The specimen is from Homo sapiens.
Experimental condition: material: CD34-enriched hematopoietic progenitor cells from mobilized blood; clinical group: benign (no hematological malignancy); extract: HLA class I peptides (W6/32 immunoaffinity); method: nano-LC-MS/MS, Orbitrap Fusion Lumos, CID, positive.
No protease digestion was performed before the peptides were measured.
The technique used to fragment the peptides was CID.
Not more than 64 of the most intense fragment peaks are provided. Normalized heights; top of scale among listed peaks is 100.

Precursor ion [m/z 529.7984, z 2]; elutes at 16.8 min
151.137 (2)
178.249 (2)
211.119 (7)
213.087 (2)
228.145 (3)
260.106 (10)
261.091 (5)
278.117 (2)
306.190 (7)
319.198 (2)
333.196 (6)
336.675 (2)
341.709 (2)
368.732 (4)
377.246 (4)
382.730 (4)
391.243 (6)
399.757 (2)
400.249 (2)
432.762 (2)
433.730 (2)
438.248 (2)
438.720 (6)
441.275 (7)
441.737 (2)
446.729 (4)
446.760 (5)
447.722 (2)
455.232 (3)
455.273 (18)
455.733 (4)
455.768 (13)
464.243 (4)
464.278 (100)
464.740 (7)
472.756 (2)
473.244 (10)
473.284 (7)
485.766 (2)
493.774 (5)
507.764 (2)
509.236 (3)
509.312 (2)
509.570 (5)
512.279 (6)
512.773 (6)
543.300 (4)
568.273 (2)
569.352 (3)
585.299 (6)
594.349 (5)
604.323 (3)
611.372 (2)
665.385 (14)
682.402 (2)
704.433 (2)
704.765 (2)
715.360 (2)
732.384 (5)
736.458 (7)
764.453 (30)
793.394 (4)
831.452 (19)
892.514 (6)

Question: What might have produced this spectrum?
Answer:
1. ARVQRAVQM | 99%

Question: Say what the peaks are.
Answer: 211.119 [b(2)-NH3+], 228.145 [b(2)+], 260.106 [y(2)-H2O+], 261.091 [y(2)-NH3+], 278.117 [y(2)+], 306.190 [b(5)++], 333.196 [b(6)-NH3++], 341.709 [b(6)++], 382.730 [b(7)-NH3++], 391.243 [b(7)++], 438.248 [b(4)-NH3+], 446.760 [b(8)-NH3++], 455.273 [b(4)+], 485.766 [y(8)-NH3++], 594.349 [b(5)-NH3+], 604.323 [y(5)+], 611.372 [b(5)+], 665.385 [b(6)-NH3+], 715.360 [y(6)-NH3+], 732.384 [y(6)+], 764.453 [b(7)-NH3+], 831.452 [y(7)+], 892.514 [b(8)-NH3+]

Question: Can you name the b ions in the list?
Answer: b2, b4, b5, b6 and b7.

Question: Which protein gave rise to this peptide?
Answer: Protein unc-13 homolog D (UNC13D, Q70J99), residues 606 to 614.

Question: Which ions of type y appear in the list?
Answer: y2, y5, y6 and y7.